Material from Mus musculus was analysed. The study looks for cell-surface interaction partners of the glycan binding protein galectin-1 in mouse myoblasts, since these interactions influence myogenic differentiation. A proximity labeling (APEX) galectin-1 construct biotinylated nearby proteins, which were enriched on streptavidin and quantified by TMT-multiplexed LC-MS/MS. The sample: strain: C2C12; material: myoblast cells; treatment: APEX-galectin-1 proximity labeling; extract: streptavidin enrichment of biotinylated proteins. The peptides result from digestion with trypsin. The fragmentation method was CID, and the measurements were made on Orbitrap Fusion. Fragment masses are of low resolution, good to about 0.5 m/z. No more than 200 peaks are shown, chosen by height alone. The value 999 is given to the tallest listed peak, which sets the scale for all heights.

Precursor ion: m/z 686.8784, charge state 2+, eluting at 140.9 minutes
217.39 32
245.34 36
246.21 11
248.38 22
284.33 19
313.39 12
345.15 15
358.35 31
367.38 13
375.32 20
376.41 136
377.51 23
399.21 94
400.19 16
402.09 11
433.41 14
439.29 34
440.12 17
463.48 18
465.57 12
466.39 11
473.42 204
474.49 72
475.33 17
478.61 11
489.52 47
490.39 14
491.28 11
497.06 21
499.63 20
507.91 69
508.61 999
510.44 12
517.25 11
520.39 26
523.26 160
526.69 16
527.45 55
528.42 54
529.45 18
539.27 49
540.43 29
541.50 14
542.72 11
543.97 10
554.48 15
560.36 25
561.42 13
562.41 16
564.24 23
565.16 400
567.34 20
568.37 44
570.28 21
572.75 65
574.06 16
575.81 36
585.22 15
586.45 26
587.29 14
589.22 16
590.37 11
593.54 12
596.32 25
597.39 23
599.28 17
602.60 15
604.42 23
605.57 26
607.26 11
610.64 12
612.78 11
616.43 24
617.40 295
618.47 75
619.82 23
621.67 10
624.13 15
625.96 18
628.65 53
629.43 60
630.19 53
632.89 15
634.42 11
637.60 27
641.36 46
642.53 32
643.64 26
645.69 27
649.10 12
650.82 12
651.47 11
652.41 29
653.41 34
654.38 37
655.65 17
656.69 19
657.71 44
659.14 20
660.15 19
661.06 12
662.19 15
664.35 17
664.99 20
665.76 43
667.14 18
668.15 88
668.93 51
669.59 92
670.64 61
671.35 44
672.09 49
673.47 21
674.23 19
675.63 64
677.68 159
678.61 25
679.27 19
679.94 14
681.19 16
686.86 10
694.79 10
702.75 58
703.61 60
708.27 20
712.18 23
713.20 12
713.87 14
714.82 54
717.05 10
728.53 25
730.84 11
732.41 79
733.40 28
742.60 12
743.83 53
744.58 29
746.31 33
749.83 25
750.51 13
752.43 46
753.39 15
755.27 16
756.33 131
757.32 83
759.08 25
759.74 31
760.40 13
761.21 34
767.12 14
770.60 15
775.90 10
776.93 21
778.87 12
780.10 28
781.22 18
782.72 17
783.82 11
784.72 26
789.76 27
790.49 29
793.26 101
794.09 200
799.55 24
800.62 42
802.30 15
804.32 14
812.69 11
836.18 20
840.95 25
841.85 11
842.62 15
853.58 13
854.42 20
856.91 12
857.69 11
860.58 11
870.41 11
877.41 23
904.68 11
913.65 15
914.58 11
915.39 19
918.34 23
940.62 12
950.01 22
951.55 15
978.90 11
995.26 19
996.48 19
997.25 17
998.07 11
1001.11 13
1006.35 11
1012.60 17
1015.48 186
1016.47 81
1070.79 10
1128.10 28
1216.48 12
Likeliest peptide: IMLPWDPSGK[TMT6plex]
Certainty: 0.99
Mods: a TMT 6/10/11-plex tag on K10 | Elemental formula: C61[13C]4H102N13[15N]O16S | Explained intensity: 35% | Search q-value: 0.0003 | Protein: Small ribosomal subunit protein uS3 (Rps3, P62908) | Measured neutral mass: 1371.742 Da | Residues whose order the peaks leave open: I1-M2, P4-W5, S8-G9
Peak identities: y1+ 376.41, y3+ 520.39, y4+ 617.40, y5+ 732.41, y7+ 1015.48, y7++ 508.61, y8++ 565.16, b5+ 641.36, b6+ 756.33, p-H2O++ 677.68, y1+ iso1 377.51, y4+ iso1 618.47, y5+ iso1 733.40, b6+ iso1 757.32, y7+ iso1 1016.47